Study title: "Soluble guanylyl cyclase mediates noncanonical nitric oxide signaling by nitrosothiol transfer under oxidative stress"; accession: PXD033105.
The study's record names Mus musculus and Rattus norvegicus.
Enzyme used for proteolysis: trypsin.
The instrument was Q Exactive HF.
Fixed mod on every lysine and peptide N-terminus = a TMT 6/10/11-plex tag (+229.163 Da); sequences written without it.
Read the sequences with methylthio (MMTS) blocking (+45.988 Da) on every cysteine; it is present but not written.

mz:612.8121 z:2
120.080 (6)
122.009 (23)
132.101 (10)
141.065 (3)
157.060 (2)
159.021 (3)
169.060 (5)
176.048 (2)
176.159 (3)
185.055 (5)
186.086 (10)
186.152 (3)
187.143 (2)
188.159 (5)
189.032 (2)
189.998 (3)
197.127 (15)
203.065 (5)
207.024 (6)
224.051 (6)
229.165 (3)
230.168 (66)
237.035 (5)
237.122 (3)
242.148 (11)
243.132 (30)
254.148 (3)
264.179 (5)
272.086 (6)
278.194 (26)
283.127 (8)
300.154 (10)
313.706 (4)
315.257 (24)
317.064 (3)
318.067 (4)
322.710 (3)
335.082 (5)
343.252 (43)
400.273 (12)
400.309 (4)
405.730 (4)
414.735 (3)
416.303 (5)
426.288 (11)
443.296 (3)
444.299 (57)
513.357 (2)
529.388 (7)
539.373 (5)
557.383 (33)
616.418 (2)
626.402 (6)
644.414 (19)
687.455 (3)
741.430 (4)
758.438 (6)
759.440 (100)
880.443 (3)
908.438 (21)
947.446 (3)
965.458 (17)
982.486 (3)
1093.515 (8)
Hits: {"ITISDCGQL": "very high, 99%"}
Modifications: only the fixed ones
Molecular formula: C48[13C]4H90N11[15N]O17S2
Error: +0.3 ppm
Explained intensity: 73%
Neutral mass: 1223.610 Da
Residues the ladder does not order: none
Interpreted peaks:
120.080 (6) ?
122.009 (23) ?
132.101 (10) y1
141.065 (3) ?
157.060 (2) ?
159.021 (3) ?
169.060 (5) ?
176.048 (2) ?
176.159 (3) ?
185.055 (5) SD-H2O internal
186.086 (10) GQ internal
186.152 (3) ?
187.143 (2) ?
188.159 (5) ?
189.032 (2) ?
189.998 (3) ?
197.127 (15) ?
203.065 (5) SD internal
207.024 (6) CG internal
224.051 (6) ?
229.165 (3) ?
230.168 (66) whole tag
237.035 (5) ?
237.122 (3) ?
242.148 (11) y2-H2O
243.132 (30) y2-NH3
254.148 (3) ?
264.179 (5) ?
272.086 (6) ?
278.194 (26) ?
283.127 (8) ?
300.154 (10) y3-NH3
313.706 (4) ?
315.257 (24) a1
317.064 (3) ?
318.067 (4) ?
322.710 (3) ?
335.082 (5) CGQ internal
343.252 (43) b1
400.273 (12) ?
400.309 (4) ?
405.730 (4) ?
414.735 (3) ?
416.303 (5) a2
426.288 (11) b2-H2O
443.296 (3) ?
444.299 (57) b2
513.357 (2) ?
529.388 (7) a3
539.373 (5) b3-H2O
557.383 (33) b3
616.418 (2) a4
626.402 (6) b4-H2O
644.414 (19) b4
687.455 (3) ?
741.430 (4) b5-H2O
758.438 (6) ?
759.440 (100) b5
880.443 (3) a6
908.438 (21) b6
947.446 (3) b7-H2O
965.458 (17) b7
982.486 (3) ?
1093.515 (8) b8